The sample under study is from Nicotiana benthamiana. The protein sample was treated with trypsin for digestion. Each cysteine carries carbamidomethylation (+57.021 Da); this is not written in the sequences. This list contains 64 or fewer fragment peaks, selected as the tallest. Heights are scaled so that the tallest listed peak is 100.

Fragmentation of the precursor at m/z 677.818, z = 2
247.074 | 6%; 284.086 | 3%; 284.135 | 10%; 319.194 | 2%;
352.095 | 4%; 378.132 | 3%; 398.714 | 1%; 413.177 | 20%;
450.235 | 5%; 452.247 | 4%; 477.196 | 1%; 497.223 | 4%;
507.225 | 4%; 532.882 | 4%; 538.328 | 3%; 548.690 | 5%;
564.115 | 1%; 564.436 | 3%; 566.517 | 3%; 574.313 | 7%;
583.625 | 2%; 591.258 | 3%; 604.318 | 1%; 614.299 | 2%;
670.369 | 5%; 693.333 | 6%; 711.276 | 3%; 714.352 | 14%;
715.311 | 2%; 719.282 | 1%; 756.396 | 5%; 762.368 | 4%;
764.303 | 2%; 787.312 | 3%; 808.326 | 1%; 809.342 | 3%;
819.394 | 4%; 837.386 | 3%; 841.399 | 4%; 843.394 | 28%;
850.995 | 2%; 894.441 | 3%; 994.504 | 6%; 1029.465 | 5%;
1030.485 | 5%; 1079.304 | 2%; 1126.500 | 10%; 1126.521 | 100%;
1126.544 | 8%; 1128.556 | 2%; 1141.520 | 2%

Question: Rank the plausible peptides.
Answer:
#1 DIPWETYMATK | near certain, 99%

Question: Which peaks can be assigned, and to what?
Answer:
319.194 y(3)
413.177 PWE internal
450.235 y(4)
714.352 y(6)
808.326 PWETYM internal
843.394 y(7)
1029.465 y(8)
1126.521 y(9)

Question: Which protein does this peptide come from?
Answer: V-type proton ATPase subunit H (LOC104239628, A0A1U7XNY3, Nicotiana sylvestris), residues 17 to 27; number of other genes with the same peptide: 1.

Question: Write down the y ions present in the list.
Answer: y3, y4, y6, y7, y8 and y9.

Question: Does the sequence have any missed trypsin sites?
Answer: None present.